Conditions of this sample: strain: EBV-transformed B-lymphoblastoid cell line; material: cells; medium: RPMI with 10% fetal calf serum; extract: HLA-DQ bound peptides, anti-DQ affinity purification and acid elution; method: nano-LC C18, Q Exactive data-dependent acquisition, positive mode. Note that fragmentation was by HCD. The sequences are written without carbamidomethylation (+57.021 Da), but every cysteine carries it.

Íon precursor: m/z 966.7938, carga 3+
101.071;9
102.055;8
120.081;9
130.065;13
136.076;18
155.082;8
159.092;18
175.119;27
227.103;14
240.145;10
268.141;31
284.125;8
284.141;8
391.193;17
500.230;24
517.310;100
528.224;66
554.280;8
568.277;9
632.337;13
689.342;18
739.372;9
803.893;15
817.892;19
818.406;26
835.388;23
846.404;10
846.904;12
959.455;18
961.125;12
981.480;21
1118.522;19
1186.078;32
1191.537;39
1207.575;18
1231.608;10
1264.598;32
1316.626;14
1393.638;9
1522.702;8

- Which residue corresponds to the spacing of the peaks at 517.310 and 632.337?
  A difference of 115.027 is observed; it matches aspartate (D), residue mass 115.027.

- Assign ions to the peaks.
  175.119 = y1 +R, 517.310 = y4 +LQT, 632.337 = y5 +D, 981.480 = y7 +YW, 1207.575 = y9 +PE, 1264.598 = y10 +G, 1393.638 = y11 +E, 1186.078 = y19²⁺, 268.141 = b2 +[Gln->pyro-Glu]-QR, 528.224 = b4 +ME, 391.193 = b6²⁺ +PR, 568.277 = b9²⁺ +APW, 689.342 = b11²⁺ +IE, 817.892 = b13²⁺ +QE, 846.404 = b14²⁺ +G, 959.455 = b16²⁺ +PE, 1191.537 = b19²⁺ +YWD, 835.388 = b7-NH3, 1118.522 = b9-NH3, 1231.608 = b10-NH3, 240.145 = a2, 500.230 = a4, 961.125 = p-NH3³⁺, 155.082 = internal-GP, 227.103 = internal-EP, 284.125 = internal-EGP, 284.141 = internal-PW, 101.071 = immonium Q, 102.055 = immonium E, 136.076 = immonium Y, 159.092 = immonium W, 846.904 = b14²⁺+i

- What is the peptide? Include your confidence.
  [Gln->pyro-Glu]-QRMEPRAPWIEQEGPEYWDLQTR
Assignment confidence: high

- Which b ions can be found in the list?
  b2, b4, b6, b9, b11, b13, b14, b16 and b19.

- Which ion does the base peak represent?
  At m/z 517.310 the ion is y4, which denotes the last 4 residues (LQTR), charge 1+.

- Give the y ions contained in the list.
  y1, y4, y5, y7, y9, y10, y11 and y19.

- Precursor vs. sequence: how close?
  Calculation gives m/z 966.7924, hence an error of +1.4 ppm.